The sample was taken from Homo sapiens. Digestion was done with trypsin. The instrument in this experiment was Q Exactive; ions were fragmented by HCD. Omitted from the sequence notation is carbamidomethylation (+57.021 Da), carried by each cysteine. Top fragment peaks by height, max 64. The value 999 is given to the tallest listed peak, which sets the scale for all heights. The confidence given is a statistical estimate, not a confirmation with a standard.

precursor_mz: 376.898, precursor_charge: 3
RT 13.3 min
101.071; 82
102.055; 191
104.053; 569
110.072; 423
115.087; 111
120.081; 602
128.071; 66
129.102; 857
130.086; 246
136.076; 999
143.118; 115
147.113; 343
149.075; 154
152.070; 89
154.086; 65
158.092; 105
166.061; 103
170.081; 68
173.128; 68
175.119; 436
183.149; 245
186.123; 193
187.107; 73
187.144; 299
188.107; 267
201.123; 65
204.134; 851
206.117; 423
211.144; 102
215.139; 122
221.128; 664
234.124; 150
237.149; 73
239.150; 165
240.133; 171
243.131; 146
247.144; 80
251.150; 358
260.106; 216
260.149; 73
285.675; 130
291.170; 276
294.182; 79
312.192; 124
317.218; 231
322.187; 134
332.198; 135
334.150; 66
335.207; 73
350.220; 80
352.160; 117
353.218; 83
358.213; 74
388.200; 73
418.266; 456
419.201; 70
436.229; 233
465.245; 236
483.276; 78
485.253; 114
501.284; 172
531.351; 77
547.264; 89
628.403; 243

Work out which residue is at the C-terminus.
Lysine, K.

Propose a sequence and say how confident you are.
MQKIPITLGK
Match probability: 99%

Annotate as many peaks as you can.
- Imm-Q, 101.071
- Imm-M, 104.053
- y1-H2O, 129.102
- y1-NH3, 130.086
- y1, 147.113
- y2-H2O, 186.123
- y2-NH3, 187.107
- y4-NH3^2, 201.123
- y2, 204.134
- b2, 260.106
- PIT-H2O internal, 294.182
- PIT internal, 312.192
- y3, 317.218
- b3, 388.200
- y4, 418.266
- b4-H2O, 483.276
- b4, 501.284
- y5, 531.351
- y6, 628.403

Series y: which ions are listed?
y1, y2, y3, y4, y5 and y6.

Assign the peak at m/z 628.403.
m/z 628.403 is identified as y6, representing the last 6 residues (PITLGK), charge 1+.